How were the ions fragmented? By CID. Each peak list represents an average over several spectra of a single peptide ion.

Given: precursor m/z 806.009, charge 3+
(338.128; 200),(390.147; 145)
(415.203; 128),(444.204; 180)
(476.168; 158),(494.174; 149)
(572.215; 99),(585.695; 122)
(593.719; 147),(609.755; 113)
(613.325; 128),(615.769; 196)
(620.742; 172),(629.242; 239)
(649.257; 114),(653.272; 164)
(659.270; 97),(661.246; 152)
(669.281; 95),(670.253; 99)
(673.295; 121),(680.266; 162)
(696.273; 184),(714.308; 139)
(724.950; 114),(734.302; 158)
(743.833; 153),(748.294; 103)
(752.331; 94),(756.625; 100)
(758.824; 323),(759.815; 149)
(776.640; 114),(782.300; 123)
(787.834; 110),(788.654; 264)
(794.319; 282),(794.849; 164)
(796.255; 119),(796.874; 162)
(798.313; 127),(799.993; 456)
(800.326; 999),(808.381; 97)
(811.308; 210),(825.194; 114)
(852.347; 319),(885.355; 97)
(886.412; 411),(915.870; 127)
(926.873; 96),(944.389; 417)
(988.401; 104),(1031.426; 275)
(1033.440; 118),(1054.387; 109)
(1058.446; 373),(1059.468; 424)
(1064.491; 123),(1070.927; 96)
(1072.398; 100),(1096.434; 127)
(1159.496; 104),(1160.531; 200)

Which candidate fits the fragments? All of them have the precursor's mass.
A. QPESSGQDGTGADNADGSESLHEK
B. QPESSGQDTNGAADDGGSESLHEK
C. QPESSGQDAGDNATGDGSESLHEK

Choice C, QPESSGQDAGDNATGDGSESLHEK.

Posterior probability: 0.99
Matched peaks: 613.325 -> y5+ | 415.203 -> y7++ | 886.412 -> y8+ | 1058.446 -> y10+ | 1159.496 -> y11+ | 615.769 -> y12++ | 758.824 -> y15++ | 794.319 -> y16++ | 915.870 -> y18++ | 944.389 -> y19++ | 1031.426 -> y21++ | 714.308 -> b7+ | 1072.398 -> b11+ | 1070.927 -> b22++ | 338.128 -> b3-NH3+ | 696.273 -> b7-H2O+ | 811.308 -> b8-H2O+ | 1054.387 -> b11-H2O+ | 799.993 -> prec-H2O+++ | 800.326 -> prec-NH3+++